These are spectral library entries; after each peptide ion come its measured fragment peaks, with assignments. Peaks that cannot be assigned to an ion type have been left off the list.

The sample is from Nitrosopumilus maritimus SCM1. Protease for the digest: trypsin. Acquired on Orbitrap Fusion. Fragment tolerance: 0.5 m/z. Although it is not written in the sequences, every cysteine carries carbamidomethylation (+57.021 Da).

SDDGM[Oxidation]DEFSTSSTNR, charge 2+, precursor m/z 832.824
271.23 80 y2-H2O
459.19 76 y4-H2O
477.28 120 y4
494.27 75 a5
522.24 201 b5
547.21 79 y5-NH3
564.34 196 y5
619.27 129 b6-H2O
637.24 105 b6
674.22 77 y12^2
735.35 202 y7-NH3
752.33 999 y7
823.78 89 prec-H2O^2
899.48 633 y8
1028.47 139 y9
1143.58 325 y10
ID confidence: 0.99

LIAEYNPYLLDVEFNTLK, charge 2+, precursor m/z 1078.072
199.19 236 a2
227.16 246 b2
298.24 124 b3
427.24 213 b4
428.27 75 b4 isotope
562.41 112 a5
590.39 85 b5
605.33 78 y5-NH3
622.39 196 y5
686.41 84 b6-H2O
687.38 149 b6-NH3
704.39 96 b6
751.43 103 y6
833.45 88 y7-NH3
850.50 191 y7
851.43 89 y7 isotope
947.54 117 y8-H2O or b8-NH3
964.47 65 b8
965.59 262 y8
966.52 147 y8 isotope
1191.72 257 y10
1192.72 131 y10 isotope
1354.83 102 y11
1434.77 104 y12-NH3
1451.78 999 y12
1452.88 959 y12 isotope
1565.86 230 y13
1566.86 243 y13 isotope
1728.82 84 y14
1729.95 112 y14 isotope
ID confidence: 0.99

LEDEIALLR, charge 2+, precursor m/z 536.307
175.10 121 y1
215.14 579 a2
243.15 323 b2
288.20 58 y2
358.20 144 b3
401.31 75 y3
472.41 371 y4
473.26 73 y4 isotope
487.28 131 b4
527.45 88 prec-H2O^2
585.44 279 y5
586.47 93 y5 isotope
714.51 230 y6
715.43 99 y6 isotope
829.53 999 y7
830.52 407 y7 isotope
940.59 70 y8-H2O
958.60 285 y8
959.54 173 y8 isotope
ID confidence: 0.99

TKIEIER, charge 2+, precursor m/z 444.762
175.13 115 y1
212.16 84 b2-H2O
230.21 222 b2
325.32 46 b3-H2O
343.26 95 b3
394.25 104 y6^2
399.27 47 y3-H2O
417.29 126 y3
418.29 36 y3 isotope
546.38 435 y4
547.36 136 y4 isotope
659.40 999 y5
660.40 475 y5 isotope
787.51 28 y6
ID confidence: 0.99

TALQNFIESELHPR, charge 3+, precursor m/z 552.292
145.13 951 a2
157.14 120 y1-H2O
173.12 772 b2
175.15 123 y1
261.76 81 y4^2
272.21 789 y2
286.23 167 b3
369.73 119 y6^2
409.30 389 y3
410.32 106 y3 isotope
425.22 92 y7-H2O^2
434.26 137 y7^2
490.78 170 y8^2
510.27 53 b5-H2O
522.38 250 y4
523.32 56 y4 isotope
528.34 126 b5
564.33 153 y9^2
621.36 437 y10^2
651.41 142 y5
652.36 63 y5 isotope
658.31 74 b6-NH3
675.38 103 b6
676.35 290 y11-H2O^2
685.38 257 y11^2
720.47 49 y6-H2O
738.47 655 y6
739.43 199 y6 isotope
741.89 222 y12^2
777.38 65 y13^2
849.43 126 y7-H2O
850.51 57 y7-H2O isotope
867.47 999 y7
868.49 462 y7 isotope
980.56 598 y8
981.53 255 y8 isotope
1127.63 135 y9
1241.69 203 y10
1242.69 143 y10 isotope
ID confidence: 0.99